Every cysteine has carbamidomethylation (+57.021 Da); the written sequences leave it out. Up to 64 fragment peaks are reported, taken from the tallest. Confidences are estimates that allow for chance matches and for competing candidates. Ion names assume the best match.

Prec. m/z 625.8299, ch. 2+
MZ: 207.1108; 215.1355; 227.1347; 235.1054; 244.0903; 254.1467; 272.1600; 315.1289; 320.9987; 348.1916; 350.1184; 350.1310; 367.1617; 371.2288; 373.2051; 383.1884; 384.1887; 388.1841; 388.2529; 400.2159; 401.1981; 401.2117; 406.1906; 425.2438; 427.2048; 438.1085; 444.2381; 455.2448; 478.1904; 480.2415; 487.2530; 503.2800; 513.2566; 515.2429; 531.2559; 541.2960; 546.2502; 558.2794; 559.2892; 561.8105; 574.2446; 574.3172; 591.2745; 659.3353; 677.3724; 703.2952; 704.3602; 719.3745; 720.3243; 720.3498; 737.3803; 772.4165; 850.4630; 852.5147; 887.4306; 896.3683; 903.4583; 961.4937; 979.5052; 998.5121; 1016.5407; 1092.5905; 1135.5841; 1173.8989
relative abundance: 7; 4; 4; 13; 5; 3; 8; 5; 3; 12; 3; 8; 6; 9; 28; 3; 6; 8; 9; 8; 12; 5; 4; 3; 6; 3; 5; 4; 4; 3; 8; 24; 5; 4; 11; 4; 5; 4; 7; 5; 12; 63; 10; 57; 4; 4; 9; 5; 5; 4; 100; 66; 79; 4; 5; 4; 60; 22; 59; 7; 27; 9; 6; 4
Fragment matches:
* 207.1108 = a2
* 235.1054 = b2
* 348.1916 = b3
* 373.2051 = y3
* 384.1887 = int TNAP
* 444.2381 = y4
* 558.2794 = y5
* 574.3172 = b5-18
* 659.3353 = y6
* 772.4165 = y7
* 903.4583 = y8
* 1016.5407 = y9
Putative peptide: SFLMLTNAPEK (prob. 90%)
Molecular formula: C56H91N13O17S | Monoisotopic mass: 1249.6377 Da | Precursor mass error: +6.1 ppm | Share of listed intensity explained: 38% | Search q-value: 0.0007 | Precursor neutral mass: 1249.645 Da | Stretches of unproven order: S1-F2, P9-K11
Apparently also in the isolation window: SALQLYADQLK, charge 2, m/z 625.34; its peaks: b3 272.1600, y3 388.2529, b4 400.2159, y4 503.2800, y6 737.3803, y7 850.4630

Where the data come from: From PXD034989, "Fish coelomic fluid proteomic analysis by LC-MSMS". Proteolytic enzyme: trypsin. What were the spectra measured on? timsTOF Pro.